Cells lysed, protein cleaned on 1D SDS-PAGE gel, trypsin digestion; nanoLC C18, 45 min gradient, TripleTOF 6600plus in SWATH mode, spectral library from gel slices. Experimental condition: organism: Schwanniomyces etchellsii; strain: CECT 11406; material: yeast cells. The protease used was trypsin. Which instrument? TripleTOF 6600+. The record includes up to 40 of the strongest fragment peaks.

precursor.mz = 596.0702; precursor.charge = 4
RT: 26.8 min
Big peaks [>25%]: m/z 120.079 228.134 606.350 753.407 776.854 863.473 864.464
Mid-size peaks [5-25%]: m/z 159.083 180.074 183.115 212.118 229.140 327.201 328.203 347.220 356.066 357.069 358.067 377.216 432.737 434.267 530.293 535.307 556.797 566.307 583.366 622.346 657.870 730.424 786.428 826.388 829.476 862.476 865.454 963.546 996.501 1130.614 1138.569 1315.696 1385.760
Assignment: KKIEESASSVALAANEFATSLSK, fairly confident, 90%
Elemental formula: C103H173N27O37
Calculated monoisotopic mass: 2380.2486 Da
Share of listed intensity explained: 36%
Cleavages seen: 10 of 22
Stretches of unproven order: K1-A7, S8-V10, N15-E16, S20-K23
Ion assignments: 120.079 = imm F | 327.201 = internal ALAA | 377.216 = y7(2+) | 434.267 = y4 | 530.293 = b10(2+) | 535.307 = y5 | 556.797 = b11-H2O(2+) | 606.350 = y6 | 622.346 = b12(2+) | 657.870 = b13(2+) | 753.407 = y7 | 786.428 = b7 | 996.501 = y9 | 1130.614 = b11 | 1138.569 = y11 | 1385.760 = b14